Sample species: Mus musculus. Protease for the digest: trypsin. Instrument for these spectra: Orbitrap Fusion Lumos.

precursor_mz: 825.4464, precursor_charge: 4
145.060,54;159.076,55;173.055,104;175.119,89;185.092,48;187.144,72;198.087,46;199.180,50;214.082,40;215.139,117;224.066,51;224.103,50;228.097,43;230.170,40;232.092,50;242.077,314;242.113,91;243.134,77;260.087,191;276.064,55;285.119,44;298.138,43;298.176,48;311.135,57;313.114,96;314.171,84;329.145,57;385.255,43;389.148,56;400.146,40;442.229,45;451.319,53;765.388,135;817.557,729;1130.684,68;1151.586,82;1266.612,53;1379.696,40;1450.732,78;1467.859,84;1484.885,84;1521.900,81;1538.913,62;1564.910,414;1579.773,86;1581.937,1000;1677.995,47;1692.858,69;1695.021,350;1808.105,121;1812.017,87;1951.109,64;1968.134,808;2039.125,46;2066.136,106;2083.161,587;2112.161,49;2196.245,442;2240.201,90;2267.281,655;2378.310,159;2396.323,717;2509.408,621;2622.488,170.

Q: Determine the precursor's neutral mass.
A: Taking the proton mass 1.00728 off the m/z and then multiplying by 4 gives 3297.756 Da.

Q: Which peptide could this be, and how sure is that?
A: DGSASGTTLLEALDC(+57.02)ILPPTRPTDK(+304.21)PLR
Chance of being right: 0.99
Other possibilities: none

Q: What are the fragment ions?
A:
- y11, 1581.937
- y14, 1968.134
- y4, 817.557
- y18, 2396.323
- y17, 2267.281
- y19, 2509.408
- y15, 2083.161
- y16, 2196.245
- y11-17, 1564.910
- y12, 1695.021
- b3-18, 242.077
- b3, 260.087
- y20, 2622.488
- y18-18, 2378.310
- y13, 1808.105
- int TL, 215.139
- y15-17, 2066.136
- b2, 173.055
- b4-18, 313.114
- y1, 175.119
- int LEA, 314.171
- y10, 1484.885
- y10-17, 1467.859
- int LE, 243.134
- int TL-28, 187.144
- y7, 1130.684
- y14-17, 1951.109
- int LDC(+57.02), 389.148
- int DC(+57.02), 276.064
- int SA, 159.076
- a2, 145.060
- a3, 232.092
- y12-17, 1677.995
- y3, 385.255
- b5-18, 400.146

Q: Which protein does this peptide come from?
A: Elongation factor 1-alpha 1 (Eef1a1, P10126), residues 220 to 247.

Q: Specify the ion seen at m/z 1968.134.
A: That's y14 at m/z 1968.134, in other words the last 14 residues (CILPPTRPTDKPLR), charge 1+.